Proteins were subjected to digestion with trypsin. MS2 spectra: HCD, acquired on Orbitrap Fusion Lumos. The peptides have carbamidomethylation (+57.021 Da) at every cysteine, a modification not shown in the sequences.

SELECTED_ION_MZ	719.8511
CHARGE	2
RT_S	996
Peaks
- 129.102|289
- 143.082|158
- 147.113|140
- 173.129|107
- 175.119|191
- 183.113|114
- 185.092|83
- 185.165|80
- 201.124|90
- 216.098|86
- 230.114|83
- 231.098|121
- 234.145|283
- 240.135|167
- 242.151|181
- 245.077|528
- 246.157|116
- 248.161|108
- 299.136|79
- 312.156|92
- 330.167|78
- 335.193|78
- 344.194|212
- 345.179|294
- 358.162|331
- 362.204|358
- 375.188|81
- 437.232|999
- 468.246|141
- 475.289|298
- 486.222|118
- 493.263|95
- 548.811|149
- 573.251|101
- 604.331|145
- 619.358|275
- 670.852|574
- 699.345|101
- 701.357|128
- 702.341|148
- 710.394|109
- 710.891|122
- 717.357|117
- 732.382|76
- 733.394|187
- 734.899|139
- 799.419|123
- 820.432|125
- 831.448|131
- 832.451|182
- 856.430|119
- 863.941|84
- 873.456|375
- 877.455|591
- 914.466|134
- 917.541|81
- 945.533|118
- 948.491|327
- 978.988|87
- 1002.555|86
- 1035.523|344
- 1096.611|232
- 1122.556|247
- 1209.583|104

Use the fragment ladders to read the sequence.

Charge 2+ and m/z 719.8511 put the neutral mass of the precursor at 1437.688 Da.

y series, read from the C-terminus, starting from water plus a proton (19.018):
y1 175.119: +156.101 = R
y2 246.157: +71.038 = A
y 619.358: +373.201 = a gap, not read here
y 733.394: +114.036 = N
y 820.432: +87.038 = S
y 877.455: +57.023 = G
y 948.491: +71.036 = A
y 1035.523: +87.032 = S
y 1122.556: +87.033 = S
y 1209.583: +87.027 = S
Remaining mass between the last y ion and MH+: 229.11 = a gap that could be Q + T

Take a proton (1.007) as the start and read the b series from the N-terminus:
b2 143.082: +142.075 = tentatively A + A
b3 230.114: +87.032 = S

Sequence with mass gaps: [gap 142.075]SSSSAGSN[gap 373.201]AR.

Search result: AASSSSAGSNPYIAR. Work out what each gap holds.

Gap 142.075 -> AA (142.074)
Gap 373.201 -> PYI (373.200)
The peptide's calculated mass is 1437.685 Da.

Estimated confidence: confident, 99%
What each peak is: 175.119 is y(1), 246.157 is y(2), 619.358 is y(5), 733.394 is y(6), 820.432 is y(7), 877.455 is y(8), 948.491 is y(9), 1035.523 is y(10), 1122.556 is y(11), 1209.583 is y(12), 143.082 is b(2), 230.114 is b(3), 299.136 is b(4)-H2O, 216.098 is int. SAG
Probably co-isolated: RVNQAYVIGTSTK (2+), giving 147.113 is y(1), 248.161 is y(2), 335.193 is y(3), 493.263 is y(5), 732.382 is b(6), 831.448 is b(7)